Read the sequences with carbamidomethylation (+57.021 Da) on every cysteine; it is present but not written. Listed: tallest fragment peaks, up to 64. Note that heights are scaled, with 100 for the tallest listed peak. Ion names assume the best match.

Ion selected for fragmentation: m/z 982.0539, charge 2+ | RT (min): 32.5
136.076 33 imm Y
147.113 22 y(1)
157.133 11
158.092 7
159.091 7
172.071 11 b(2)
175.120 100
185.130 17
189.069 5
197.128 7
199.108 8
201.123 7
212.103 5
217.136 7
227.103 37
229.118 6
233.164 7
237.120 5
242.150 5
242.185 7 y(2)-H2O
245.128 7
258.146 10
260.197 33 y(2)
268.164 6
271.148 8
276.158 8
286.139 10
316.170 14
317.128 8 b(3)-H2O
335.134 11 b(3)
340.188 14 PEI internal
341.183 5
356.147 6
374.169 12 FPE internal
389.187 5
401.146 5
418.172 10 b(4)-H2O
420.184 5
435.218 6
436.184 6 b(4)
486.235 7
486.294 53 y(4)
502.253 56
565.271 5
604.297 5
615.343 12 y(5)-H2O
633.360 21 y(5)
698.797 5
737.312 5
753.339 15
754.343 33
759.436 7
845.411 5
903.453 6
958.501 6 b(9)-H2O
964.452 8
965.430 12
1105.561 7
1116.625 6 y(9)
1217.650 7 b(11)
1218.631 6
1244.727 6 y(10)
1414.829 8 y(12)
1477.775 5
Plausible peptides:
1) GNYTLGLKEQLIFPEIK (very high)
Chemical formula: C92H147N21O26
Calculated mass: 1962.0826 Da
Precursor mass error: +5.4 ppm
Share of listed intensity explained: 35%
From protein: Large ribosomal subunit protein uL5 (rplE, A0A0K2G9J7)
Position in protein: 162-178
Taxon: Nitrospira moscoviensis
Observed mass: 1962.093 Da
Order not fixed by the main ion series: G1-N2, G6-L7, E9-L11, P14-E15

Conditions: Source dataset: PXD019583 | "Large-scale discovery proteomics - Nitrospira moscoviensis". Material from Nitrospira moscoviensis was analysed. Conditions of this sample: strain: M-1; genome: NZ_CP011801.1; material: cells; medium: NOB mineral salts medium with nitrite; setting: membrane bioreactor, steady state; extract: membrane protein fraction (DDM solubilised). The enzyme used for digestion was trypsin. Instrument for these spectra: Q Exactive.